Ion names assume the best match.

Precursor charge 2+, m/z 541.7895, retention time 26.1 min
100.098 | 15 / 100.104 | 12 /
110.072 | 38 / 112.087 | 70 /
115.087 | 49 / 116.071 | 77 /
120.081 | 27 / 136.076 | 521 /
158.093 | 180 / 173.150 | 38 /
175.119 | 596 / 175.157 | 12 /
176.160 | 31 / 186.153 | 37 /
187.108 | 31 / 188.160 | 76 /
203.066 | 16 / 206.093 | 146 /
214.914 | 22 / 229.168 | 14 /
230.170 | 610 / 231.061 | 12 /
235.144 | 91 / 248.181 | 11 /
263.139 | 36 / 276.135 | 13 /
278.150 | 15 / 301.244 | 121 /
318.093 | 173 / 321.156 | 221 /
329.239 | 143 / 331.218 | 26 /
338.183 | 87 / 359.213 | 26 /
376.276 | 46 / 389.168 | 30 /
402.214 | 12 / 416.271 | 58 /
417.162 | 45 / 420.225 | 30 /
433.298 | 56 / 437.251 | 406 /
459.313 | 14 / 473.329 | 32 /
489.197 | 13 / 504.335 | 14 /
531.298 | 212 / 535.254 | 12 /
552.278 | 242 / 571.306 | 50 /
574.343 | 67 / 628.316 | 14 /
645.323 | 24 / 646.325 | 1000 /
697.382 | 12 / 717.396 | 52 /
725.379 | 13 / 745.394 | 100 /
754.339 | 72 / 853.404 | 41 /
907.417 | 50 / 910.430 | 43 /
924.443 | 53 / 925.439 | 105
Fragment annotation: 175.119 y1 +R, 338.183 y2 +Y, 437.251 y3 +V, 552.278 y4 +D, 754.339 y6 +SD, 329.239 b1 +[+229.1629]-V, 416.271 b2 +S, 531.298 b3 +D, 646.325 b4 +D, 745.394 b5 +V, 158.093 y1-NH3, 321.156 y2-NH3, 420.225 y3-NH3, 535.254 y4-NH3, 628.316 b4-H2O, 301.244 a1, 717.396 a5, 203.066 int SD, 231.061 int DD, 235.144 int VY-CO, 263.139 int VY, 318.093 int SDD, 417.162 int SDDV, 112.087 imm. R-NH3, 136.076 imm. Y, 230.170 cleaved tag
Call: [+229.1629]-VSDDVYR (99%)
PTMs: a TMT 6/10/11-plex tag on the N-terminus | Molecular formula: C44[13C]4H76N11[15N]O16 | Calculated monoisotopic mass: 1081.5607 Da | Mass error: +3.5 ppm | Intensity explained: 79% | Backbone bonds with an ion: 6 of 6 | Source protein: Carnitine O-acetyltransferase (Crat, P47934) | Species: Mus musculus | Precursor neutral mass: 1081.564 Da

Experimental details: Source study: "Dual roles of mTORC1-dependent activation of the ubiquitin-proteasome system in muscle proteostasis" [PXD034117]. Organism: Mus musculus. The sample: material: skeletal muscle. The peptides result from digestion with trypsin. The mass spectrometer used for acquisition was Q Exactive HF.